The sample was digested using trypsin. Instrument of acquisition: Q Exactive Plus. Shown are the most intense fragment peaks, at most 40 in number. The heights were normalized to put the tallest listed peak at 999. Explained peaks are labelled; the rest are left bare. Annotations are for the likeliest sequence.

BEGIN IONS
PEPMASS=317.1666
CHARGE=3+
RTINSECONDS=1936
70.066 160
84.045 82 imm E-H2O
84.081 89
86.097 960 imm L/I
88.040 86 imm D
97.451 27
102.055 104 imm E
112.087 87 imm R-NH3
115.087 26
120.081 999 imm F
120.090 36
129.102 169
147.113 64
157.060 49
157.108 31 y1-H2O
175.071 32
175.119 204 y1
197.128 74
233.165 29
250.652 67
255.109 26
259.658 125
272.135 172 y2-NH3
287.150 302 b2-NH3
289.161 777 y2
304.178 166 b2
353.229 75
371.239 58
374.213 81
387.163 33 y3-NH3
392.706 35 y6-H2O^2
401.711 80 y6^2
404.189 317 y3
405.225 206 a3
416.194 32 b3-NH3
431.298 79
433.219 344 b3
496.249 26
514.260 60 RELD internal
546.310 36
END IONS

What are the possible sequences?
FRELDNR (near certain, 99%)

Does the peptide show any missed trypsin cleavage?
1, namely after R2.